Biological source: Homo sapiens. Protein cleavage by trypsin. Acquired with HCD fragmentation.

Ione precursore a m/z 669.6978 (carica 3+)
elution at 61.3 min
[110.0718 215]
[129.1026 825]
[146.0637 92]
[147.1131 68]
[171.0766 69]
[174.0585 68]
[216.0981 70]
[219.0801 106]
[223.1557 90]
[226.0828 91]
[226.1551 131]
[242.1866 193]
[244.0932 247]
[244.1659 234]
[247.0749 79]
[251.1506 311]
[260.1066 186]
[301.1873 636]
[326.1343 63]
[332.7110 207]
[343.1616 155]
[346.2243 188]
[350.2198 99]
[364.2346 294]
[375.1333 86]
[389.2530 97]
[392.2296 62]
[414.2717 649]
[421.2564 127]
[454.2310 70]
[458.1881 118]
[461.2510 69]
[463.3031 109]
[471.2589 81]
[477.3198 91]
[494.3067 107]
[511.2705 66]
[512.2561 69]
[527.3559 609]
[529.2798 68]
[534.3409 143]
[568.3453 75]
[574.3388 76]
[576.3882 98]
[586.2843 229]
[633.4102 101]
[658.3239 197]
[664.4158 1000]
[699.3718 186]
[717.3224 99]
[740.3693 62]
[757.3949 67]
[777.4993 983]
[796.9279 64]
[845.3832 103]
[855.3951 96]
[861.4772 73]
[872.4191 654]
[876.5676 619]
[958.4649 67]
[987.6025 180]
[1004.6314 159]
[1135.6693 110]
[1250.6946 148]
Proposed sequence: [Acetyl]-MIKNEVDMQVLHLLGPK
Match probability: 99%
Next best: n/a
Modified residues: acetylation on the N-terminus
Molecular formula: C89H151N23O25S2
Calculated mass: 2006.0693 Da
Bonds covered: 15 of 16
From protein: Glutamine--tRNA ligase (QARS1, P47897)
Organism: Homo sapiens
Precursor neutral mass: 2006.072 Da
Order taken from the database: I2-K3
Peak annotations: y1+ (147.1131), y2+ (244.1659), y3+ (301.1873), y4+ (414.2717), y5+ (527.3559), y6+ (664.4158), y6++ (332.7110), y7+ (777.4993), y7++ (389.2530), y8+ (876.5676), y9+ (1004.6314), y10+ (1135.6693), y11+ (1250.6946), y14++ (796.9279), b1+ (174.0585), b4+ (529.2798), b5+ (658.3239), b6+ (757.3949), b7+ (872.4191), y1-H2O+ (129.1026), y2-H2O+ (226.1551), y9-NH3+ (987.6025), y9-NH3++ (494.3067), b4-H2O+ (511.2705), b4-NH3+ (512.2561), b6-NH3+ (740.3693), b7-NH3+ (855.3951), a1+ (146.0637), internal NE-CO (216.0981), internal DM-CO (219.0801), internal LH-CO (223.1557), internal NE-H2O (226.0828), internal IK (242.1866), internal NE (244.0932), internal DM (247.0749), internal LH (251.1506), internal MQ (260.1066), internal NEV (343.1616), internal VLH (350.2198), internal LHL (364.2346), internal DMQ (375.1333), internal HLLG (421.2564), internal NEVD (458.1881), internal VLHL (463.3031), internal KNEV (471.2589), internal LHLL (477.3198), imm H (110.0718)